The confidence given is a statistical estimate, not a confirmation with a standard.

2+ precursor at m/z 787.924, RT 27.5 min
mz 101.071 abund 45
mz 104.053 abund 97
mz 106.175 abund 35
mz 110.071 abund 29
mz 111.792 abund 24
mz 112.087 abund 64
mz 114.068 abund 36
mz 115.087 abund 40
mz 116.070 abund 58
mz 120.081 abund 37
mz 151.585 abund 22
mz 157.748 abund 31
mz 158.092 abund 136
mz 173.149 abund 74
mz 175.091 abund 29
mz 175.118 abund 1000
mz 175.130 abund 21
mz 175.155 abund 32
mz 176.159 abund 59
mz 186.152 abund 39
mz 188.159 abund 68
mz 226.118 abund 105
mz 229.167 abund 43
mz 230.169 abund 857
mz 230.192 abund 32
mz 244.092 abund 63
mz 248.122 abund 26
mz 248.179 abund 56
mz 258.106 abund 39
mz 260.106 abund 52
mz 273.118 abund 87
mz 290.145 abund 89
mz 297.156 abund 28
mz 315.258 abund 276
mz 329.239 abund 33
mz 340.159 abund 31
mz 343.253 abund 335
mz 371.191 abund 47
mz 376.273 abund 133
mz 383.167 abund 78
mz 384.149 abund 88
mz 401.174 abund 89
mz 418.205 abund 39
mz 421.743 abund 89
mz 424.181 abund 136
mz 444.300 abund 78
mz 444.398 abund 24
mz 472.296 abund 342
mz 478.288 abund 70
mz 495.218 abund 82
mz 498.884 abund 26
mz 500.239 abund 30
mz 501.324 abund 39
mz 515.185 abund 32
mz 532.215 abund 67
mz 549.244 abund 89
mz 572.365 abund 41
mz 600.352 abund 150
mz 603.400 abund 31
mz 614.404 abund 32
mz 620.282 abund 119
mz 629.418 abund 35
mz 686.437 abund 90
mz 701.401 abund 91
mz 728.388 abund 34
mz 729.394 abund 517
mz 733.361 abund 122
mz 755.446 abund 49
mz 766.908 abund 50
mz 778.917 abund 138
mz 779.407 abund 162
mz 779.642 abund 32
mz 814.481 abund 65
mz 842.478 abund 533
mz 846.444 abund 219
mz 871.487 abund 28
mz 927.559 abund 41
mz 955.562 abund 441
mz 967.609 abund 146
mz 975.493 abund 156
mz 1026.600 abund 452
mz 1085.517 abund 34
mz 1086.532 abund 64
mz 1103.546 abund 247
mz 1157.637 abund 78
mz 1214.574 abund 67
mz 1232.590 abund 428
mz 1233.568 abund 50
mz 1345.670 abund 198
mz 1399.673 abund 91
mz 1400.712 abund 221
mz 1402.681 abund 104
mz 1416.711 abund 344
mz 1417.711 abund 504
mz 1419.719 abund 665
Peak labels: {"y1 +R": 175.118, "y2 +D": 290.145, "y3 +Q": 418.205, "y4 +M": 549.244, "y5 +A": 620.282, "y6 +L": 733.361, "y7 +L": 846.444, "y8 +E": 975.493, "y9 +Q": 1103.546, "y10 +E": 1232.590, "b1 +(tmt)-L": 343.253, "b2 +E": 472.296, "b3 +Q": 600.352, "b4 +E": 729.394, "b5 +L": 842.478, "b6 +L": 955.562, "b7 +A": 1026.600, "b8 +M": 1157.637, "b10 +QD": 1400.712, "y1-NH3": 158.092, "y2-NH3": 273.118, "y3-NH3": 401.174, "y4-NH3": 532.215, "y9-NH3": 1086.532, "y10-H2O": 1214.574, "a1": 315.258, "a2": 444.300, "a3": 572.365, "a4": 701.401, "a5": 814.481, "prec-H2O++": 778.917, "prec-NH3++": 779.407, "int QD": 244.092, "int EQ": 258.106, "int MQ": 260.106, "int QEL": 371.191, "immonium Q": 101.071, "immonium M": 104.053, "immonium R-NH3": 112.087, "intact tag": 230.169}
Potential peptides:
- (tmt)-LEQELLAMQDR, probability 0.99
Modifications: a TMT 6/10/11-plex tag on the N-terminus
Matched intensity: 65%
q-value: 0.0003
Residues the ladder does not order: none

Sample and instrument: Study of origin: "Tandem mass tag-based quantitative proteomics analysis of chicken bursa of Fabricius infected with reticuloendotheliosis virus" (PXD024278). Taxonomy: Gallus gallus. Conditions of this sample: strain: specific-pathogen-free chicken; material: bursa of Fabricius; fraction: 5. Proteolytic enzyme: trypsin. The peptide ions were fragmented by HCD; the mass spectrometer was Q Exactive Plus.